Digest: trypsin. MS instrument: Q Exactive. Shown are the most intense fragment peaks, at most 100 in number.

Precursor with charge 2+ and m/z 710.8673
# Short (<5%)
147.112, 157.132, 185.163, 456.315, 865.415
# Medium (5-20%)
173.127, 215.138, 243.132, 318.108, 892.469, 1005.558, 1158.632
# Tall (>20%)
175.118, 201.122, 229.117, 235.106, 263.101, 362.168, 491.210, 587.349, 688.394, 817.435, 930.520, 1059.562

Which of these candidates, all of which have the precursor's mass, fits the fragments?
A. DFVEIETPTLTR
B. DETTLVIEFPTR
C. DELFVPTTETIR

It is A, DFVEIETPTLTR.

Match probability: 0.99
Labelled peaks: {"175.118": "y(1)", "587.349": "y(5)", "688.394": "y(6)", "817.435": "y(7)", "930.520": "y(8)", "1059.562": "y(9)", "1158.632": "y(10)", "263.101": "b(2)", "362.168": "b(3)", "491.210": "b(4)", "235.106": "a(2)", "201.122": "internal VE-CO", "215.138": "internal TL", "229.117": "internal VE", "243.132": "internal EI"}